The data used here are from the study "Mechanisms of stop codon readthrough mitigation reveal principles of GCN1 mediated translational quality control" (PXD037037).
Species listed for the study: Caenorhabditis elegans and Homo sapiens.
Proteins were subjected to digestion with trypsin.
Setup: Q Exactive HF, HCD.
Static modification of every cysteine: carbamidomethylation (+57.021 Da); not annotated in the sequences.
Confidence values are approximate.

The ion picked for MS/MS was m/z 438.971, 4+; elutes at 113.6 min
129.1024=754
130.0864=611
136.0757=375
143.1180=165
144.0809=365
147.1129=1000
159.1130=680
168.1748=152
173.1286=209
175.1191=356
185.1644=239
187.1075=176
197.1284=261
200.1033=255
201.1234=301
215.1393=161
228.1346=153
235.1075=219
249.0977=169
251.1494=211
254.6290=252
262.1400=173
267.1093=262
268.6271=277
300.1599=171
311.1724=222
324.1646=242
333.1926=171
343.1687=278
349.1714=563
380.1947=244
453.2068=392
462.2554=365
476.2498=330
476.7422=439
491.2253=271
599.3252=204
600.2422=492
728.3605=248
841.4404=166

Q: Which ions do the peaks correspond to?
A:
147.1129	y1 +K
262.1400	y2 +D
349.1714	y3 +S
462.2554	y4 +I
300.1599	y5^2 +H
728.3605	y6 +E
841.4404	y7 +L
187.1075	b2 +SV
324.1646	b3 +H
453.2068	b4 +E
600.2422	b5 +M[+15.9949]
129.1024	y1-H2O
130.0864	y1-NH3
476.2498	y8-H2O^2
476.7422	y8-NH3^2
159.1130	a2
173.1286	internal IS-CO
200.1033	internal AQ
201.1234	internal IS
249.0977	internal HE-H2O
251.1494	internal HI
267.1093	internal HE
380.1947	internal LEH

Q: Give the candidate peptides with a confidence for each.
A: SVHEM[+15.9949]LAQLEHISDK (0.99)